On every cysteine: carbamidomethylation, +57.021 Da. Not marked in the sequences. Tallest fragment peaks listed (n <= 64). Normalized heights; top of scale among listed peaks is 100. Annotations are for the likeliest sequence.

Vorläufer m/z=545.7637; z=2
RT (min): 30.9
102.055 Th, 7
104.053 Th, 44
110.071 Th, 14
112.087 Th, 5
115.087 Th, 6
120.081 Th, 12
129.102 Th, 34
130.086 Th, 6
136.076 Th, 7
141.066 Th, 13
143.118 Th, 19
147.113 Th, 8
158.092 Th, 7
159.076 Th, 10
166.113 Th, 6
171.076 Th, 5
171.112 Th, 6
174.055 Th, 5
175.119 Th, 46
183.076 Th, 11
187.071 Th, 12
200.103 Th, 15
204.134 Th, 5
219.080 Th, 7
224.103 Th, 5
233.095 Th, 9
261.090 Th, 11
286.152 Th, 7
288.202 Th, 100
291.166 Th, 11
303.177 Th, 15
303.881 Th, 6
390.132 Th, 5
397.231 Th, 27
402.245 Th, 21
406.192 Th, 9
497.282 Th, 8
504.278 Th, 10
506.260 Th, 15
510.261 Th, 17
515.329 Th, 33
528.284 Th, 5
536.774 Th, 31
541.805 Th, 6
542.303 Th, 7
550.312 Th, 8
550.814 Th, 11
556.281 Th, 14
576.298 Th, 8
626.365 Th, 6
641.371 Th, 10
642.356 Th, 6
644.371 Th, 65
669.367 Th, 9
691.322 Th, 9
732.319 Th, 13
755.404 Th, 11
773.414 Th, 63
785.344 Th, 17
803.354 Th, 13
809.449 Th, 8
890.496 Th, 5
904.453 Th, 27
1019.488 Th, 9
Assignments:
| m/z | ion |
|---|---|
| 175.119 | y1 |
| 303.177 | y2 |
| 402.245 | y3 |
| 515.329 | y4 |
| 644.371 | y5 |
| 773.414 | y6 |
| 904.453 | y7 |
| 1019.488 | y8 |
| 187.071 | b2 |
| 158.092 | y1-NH3 |
| 286.152 | y2-NH3 |
| 626.365 | y5-H2O |
| 755.404 | y6-H2O |
| 159.076 | a2 |
| 390.132 | int(MEE) |
| 102.055 | imm. E |
| 104.053 | imm. M |
| 112.087 | imm. R-NH3 |
ID: ADMEELVQR - 99%
Formula: C44H75N13O17S
Monoisotopic mass: 1089.5125 Da
Precursor mass error: +0.4 ppm
Matched intensity: 40%
Protein's organism: Homo sapiens
Observed mass: 1089.513 Da

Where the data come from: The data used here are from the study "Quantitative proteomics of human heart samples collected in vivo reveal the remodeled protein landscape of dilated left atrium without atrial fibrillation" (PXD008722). Sample source (organism): Homo sapiens. The sample: material: right atrium biopsy; clinical group: mitral valve regurgitation; fraction: 12. Digestion: trypsin. Instrument used: Q Exactive. Fragmentation used: HCD.